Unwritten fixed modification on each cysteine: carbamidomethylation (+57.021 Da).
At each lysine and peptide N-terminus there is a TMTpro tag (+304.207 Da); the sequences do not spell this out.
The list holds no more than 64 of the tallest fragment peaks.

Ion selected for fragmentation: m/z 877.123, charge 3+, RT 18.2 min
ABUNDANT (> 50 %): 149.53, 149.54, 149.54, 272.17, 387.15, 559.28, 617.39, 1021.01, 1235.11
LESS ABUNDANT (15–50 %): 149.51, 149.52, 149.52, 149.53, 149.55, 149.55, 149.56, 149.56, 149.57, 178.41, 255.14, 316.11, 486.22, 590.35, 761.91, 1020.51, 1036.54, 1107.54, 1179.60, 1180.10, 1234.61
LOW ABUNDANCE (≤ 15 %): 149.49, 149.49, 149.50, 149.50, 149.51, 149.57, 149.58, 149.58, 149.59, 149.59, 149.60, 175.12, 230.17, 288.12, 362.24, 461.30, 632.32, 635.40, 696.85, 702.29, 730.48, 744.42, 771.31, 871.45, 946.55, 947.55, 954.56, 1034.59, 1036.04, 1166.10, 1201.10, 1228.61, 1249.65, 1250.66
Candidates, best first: {"GVEPGPLGPEERPPPAADASEPR": "very strong"}
Theoretical neutral mass: 2628.3468 Da; Explained intensity: 37%; Source protein: Histone-lysine N-methyltransferase 2D (KMT2D, O14686); Organism: Homo sapiens; Order not shown by the fragments: P4-G5, P6-L7, G8-E10, P13-D18, A19-E21
Assigned peaks:
- y1, 175.12
- y2-NH3, 255.14
- y2, 272.17
- internal-ASE, 288.12
- b1, 362.24
- b2, 461.30
- y5, 559.28
- b3, 590.35
- y12^2+, 632.32
- y13^2+, 696.85
- b5, 744.42
- b12^2+, 761.91
- parent-NH3^3+, 871.45
- b7, 954.56
- y20^2+, 1020.51
- y20^2+ 13C, 1021.01
- b18^2+, 1036.04
- b18^2+ 13C, 1036.54
- y11, 1107.54
- b21^2+, 1179.60
- b21^2+ 13C, 1180.10

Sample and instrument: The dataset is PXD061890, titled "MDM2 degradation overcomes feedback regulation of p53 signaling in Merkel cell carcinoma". The sample was taken from Homo sapiens. Proteins were proteolysed with trypsin. How were the spectra acquired? On Orbitrap Fusion Lumos, using HCD.